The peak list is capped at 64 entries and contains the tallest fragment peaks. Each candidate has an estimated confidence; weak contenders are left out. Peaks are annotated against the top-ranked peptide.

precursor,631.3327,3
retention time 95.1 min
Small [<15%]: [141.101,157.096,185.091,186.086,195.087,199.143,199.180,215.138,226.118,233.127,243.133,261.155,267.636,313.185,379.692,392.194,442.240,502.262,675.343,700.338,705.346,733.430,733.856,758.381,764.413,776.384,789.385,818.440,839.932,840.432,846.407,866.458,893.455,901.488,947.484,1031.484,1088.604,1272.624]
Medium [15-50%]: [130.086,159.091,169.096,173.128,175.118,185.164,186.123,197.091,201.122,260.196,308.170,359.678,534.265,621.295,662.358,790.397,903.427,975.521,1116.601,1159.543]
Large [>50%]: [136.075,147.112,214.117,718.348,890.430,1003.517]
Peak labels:
718.348	y6+
214.117	b2+
175.118	y1+
534.265	y4+
903.427	y9+
621.295	y5+
359.678	y6++
308.170	LGH internal
169.096	AP internal
197.091	b2-NH3+
1159.543	y11+
790.397	y15++
186.123	a2+
195.087	GH internal
157.096	PS-CO internal
313.185	b3+
1272.624	y12+
846.407	y8+
185.091	PS internal
1031.484	y10+
840.432	y16++ isotope
141.101	AP-CO internal
267.636	y4++
839.932	y16++
186.086	QG internal
705.346	y13++
789.385	y7+
226.118	GAP internal
733.856	y14++
700.338	y6-H2O+
733.430	b7+
Peptide call: VNVLGHLQQGGAPSPFDR, probability 99%
PTMs: none; Elemental formula: C83H130N26O25; Error: +3.3 ppm; Share of listed intensity explained: 51%; Bonds covered: 14 of 17; Source protein: ATP-dependent 6-phosphofructokinase (PFKL, A0A671Z490); Location: 657-674; Organism: Sparus aurata; Precursor neutral mass: 1890.976 Da; Order taken from the database: V1-N2, P15-D17
Likely co-fragmented peptide: RFEELTNLIK/2 at m/z 631.86, with y1+ 147.112, y2+ 260.196, b5+ 675.343, b7+ 890.430, b8+ 1003.517, b9+ 1116.601

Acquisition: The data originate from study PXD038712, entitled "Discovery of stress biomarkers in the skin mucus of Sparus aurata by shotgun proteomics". In terms of species, the sample is from Sparus aurata. Experimental condition: material: skin mucus; treatment: hypoxia. For digestion, trypsin was used. Instrument used: Q Exactive.